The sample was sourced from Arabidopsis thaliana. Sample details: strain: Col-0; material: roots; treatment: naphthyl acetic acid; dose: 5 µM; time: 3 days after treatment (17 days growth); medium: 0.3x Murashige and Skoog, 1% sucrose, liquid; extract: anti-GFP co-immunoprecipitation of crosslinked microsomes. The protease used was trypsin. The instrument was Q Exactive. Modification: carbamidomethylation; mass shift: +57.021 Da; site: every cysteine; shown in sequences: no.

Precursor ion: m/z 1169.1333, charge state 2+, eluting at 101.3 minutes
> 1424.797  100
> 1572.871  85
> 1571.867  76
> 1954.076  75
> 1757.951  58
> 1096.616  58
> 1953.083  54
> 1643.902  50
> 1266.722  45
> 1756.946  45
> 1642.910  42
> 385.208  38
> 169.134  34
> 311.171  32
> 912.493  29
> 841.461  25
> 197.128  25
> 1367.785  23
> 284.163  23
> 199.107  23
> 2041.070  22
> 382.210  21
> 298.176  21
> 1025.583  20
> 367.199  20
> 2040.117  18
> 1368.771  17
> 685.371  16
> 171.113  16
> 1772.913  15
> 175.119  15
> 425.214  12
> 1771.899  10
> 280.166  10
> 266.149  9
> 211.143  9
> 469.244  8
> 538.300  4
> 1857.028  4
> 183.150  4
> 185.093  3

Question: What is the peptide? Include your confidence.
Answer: TPVSPVNAFGTGIALAGVFLYSR - 99%

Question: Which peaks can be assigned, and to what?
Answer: 175.119 y1; 425.214 y3; 538.300 y4; 685.371 y5; 841.461 y7; 912.493 y8; 1025.583 y9; 1096.616 y10; 1266.722 y12; 1367.785 y13; 1424.797 y14; 1571.867 y15; 1642.910 y16; 1756.946 y17; 1953.083 y19; 2040.117 y20; 199.107 b2; 298.176 b3; 385.208 b4; 280.166 b3-H2O; 367.199 b4-H2O; 171.113 a2; 169.134 internal PV-CO; 185.093 internal SP; 197.128 internal PV; 266.149 internal PVS-H2O; 284.163 internal PVS; 311.171 internal PVN; 382.210 internal PVNA; 1572.871 y15 iso1; 1643.902 y16 iso1; 1757.951 y17 iso1; 1954.076 y19 iso1

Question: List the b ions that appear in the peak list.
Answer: b2, b3 and b4.

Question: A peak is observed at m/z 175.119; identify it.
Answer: The peak at m/z 175.119 is y1: the last residue (R), charge 1+.

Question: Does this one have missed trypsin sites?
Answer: No.